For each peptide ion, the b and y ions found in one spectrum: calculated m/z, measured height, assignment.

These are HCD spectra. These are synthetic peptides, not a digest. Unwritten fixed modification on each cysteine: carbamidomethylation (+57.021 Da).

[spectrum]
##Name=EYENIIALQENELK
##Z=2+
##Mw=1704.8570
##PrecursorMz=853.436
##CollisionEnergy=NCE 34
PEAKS
147.113 36 = y1
260.197 12 = y2
293.113 26 = b2
389.239 8 = y3
422.156 10 = b3
503.282 20 = y4
536.199 10 = b4
632.325 24 = y5
649.283 16 = b5
760.384 20 = y6
873.468 38 = y7
944.505 92 = y8
1057.589 100 = y9
1170.673 12 = y10
1284.716 13 = y11
1413.758 13 = y12

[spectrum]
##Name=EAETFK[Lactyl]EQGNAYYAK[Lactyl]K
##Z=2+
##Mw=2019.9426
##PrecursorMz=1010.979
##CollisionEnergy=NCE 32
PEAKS
147.113 34 = y1
201.087 34 = b2
330.130 19 = b3
347.229 98 = y2
418.266 76 = y3
518.235 2 = b8++
578.246 11 = b5
581.329 59 = y4
722.359 4 = y11++
744.393 25 = y5
778.362 17 = b6
795.894 11 = y12++
815.430 8 = y6
846.417 5 = y13++
907.404 5 = b7
929.473 17 = y7
946.457 4 = y15++
986.494 100 = y8
1035.463 8 = b8
1092.484 1 = b9
1114.553 48 = y9
1206.527 2 = b10
1243.595 79 = y10
1277.564 7 = b11
1440.628 1 = b12
1443.711 67 = y11
1590.780 28 = y12
1820.870 2 = y14

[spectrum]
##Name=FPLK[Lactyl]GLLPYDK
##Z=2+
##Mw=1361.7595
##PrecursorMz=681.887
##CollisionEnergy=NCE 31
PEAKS
147.113 22 = y1
245.128 31 = b2
262.140 44 = y2
358.213 10 = b3
425.203 12 = y3
503.284 7 = y8++
522.256 100 = y4
558.329 12 = b4
559.826 1 = y9++
608.353 49 = y10++
615.350 2 = b5
635.340 19 = y5
728.434 10 = b6
748.424 7 = y6
805.445 33 = y7
841.518 15 = b7
938.571 2 = b8
1005.562 32 = y8
1118.646 23 = y9
1215.698 9 = y10
1216.661 1 = b10